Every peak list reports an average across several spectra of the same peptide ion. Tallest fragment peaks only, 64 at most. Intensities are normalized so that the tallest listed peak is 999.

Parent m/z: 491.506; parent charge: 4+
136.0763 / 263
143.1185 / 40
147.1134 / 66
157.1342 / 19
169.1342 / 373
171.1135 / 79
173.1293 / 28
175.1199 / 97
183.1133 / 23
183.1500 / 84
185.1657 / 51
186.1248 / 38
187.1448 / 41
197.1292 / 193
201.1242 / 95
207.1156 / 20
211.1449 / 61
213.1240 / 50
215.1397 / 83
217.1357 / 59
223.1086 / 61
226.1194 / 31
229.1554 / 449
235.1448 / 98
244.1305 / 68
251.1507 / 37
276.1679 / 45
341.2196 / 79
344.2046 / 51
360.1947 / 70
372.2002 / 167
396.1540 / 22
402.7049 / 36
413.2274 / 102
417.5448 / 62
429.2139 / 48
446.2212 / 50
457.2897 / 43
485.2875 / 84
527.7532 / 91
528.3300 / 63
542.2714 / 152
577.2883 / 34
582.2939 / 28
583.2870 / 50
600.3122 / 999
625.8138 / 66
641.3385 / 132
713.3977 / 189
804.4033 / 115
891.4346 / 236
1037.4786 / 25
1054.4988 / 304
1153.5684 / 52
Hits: {"RGSAIDLPVYSYVEHTR": "almost certain"}
Molecular formula: C87H135N25O27; Monoisotopic mass: 1961.9959 Da; Explained intensity: 72%; Bonds covered: 13 of 16; Protein's organism: Escherichia coli
Identified fragments: 175.1199 = y1 +R; 276.1679 = y2 +T; 413.2274 = y3 +H; 207.1156 = y3^2; 542.2714 = y4 +E; 641.3385 = y5 +V; 804.4033 = y6 +Y; 402.7049 = y6^2; 891.4346 = y7 +S; 446.2212 = y7^2; 1054.4988 = y8 +Y; 527.7532 = y8^2; 1153.5684 = y9 +V; 577.2883 = y9^2; 625.8138 = y10^2 +P; 417.5448 = y10^3; 372.2002 = b4; 485.2875 = b5 +I; 600.3122 = b6 +D; 713.3977 = b7 +L; 1037.4786 = y8-NH3; 583.2870 = b6-NH3; 344.2046 = a4; 457.2897 = a5; 169.1342 = internal PV-CO; 183.1500 = internal LP-CO; 197.1292 = internal PV; 211.1449 = internal LP; 360.1947 = internal PVY; 136.0763 = imm(Y)

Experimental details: Sampled organism(s): Escherichia coli. The fragments were produced by HCD.